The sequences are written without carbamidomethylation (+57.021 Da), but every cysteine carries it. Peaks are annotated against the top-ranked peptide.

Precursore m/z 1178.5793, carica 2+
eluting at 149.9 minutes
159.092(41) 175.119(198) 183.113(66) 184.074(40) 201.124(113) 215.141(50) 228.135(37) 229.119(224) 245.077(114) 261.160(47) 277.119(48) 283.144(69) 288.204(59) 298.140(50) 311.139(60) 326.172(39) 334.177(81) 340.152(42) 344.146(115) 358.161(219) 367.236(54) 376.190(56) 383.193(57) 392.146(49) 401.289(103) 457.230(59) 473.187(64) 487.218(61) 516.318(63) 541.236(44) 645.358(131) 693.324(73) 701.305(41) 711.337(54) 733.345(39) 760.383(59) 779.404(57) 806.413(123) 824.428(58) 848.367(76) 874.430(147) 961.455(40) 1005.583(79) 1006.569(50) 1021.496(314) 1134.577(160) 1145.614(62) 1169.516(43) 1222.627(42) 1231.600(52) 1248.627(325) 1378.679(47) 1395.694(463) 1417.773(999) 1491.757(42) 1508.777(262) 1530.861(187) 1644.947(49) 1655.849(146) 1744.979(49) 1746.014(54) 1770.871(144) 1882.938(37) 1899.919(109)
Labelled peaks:
mz,ion
175.12,y1+
201.12,a2+
228.14,internal NL
229.12,b2+
245.08,internal DE
261.16,internal FL
288.20,y2+
340.15,b3-H2O+
344.15,internal DEV
358.16,b3+
376.19,internal DFL
392.15,internal EDF
401.29,y3+
457.23,b4+
473.19,internal DEVE
516.32,y4+
645.36,y5+
701.31,b6+
760.38,y6+
848.37,b7+
874.43,y7+
961.46,b8+
1021.50,y8+
1134.58,y9+
1231.60,y10-NH3+
1248.63,y10+
1378.68,y11-NH3+
1395.69,y11+
1491.76,y12-NH3+
1508.78,y12+
1655.85,y13+
1770.87,y14+
1899.92,y15+
Putative peptide: LDEVEDFLFNLFNDEDIIR - high, 99%
PTMs: none
Calculated monoisotopic mass: 2355.1271 Da
Explained intensity: 59%
Bonds covered: 17 of 18

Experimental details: The digestion used trypsin. The instrument in this experiment was Q Exactive.